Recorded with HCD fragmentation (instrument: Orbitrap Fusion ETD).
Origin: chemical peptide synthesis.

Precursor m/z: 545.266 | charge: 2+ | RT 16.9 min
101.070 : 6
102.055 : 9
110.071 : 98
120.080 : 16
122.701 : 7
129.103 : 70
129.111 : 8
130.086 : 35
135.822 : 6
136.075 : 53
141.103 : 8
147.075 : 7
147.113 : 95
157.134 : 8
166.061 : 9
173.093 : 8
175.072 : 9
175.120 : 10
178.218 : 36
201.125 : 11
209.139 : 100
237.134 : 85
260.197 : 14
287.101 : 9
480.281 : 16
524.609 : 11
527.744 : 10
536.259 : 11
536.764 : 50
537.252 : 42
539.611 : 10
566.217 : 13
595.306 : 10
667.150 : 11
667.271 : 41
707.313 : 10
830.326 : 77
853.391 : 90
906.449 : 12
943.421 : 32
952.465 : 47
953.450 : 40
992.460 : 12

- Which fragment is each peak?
  147.113 (y1 +K) | 260.197 (y2 +I) | 480.281 (y4 +GY) | 595.306 (y5 +D) | 853.391 (y7 +EE) | 952.465 (y8 +V) | 237.134 (b2 +HV) | 667.271 (b6) | 830.326 (b7 +Y) | 943.421 (b8 +I) | 129.103 (y1-H2O) | 130.086 (y1-NH3) | 209.139 (a2) | 536.259 (precursor-H2O(2+)) | 102.055 (imm. E) | 110.071 (imm. H) | 136.075 (imm. Y)

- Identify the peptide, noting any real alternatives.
    HVEEDGYIK: 99%

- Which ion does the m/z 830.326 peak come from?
  Assignment for m/z 830.326: b7, i.e. the first 7 residues (HVEEDGY), charge 1+.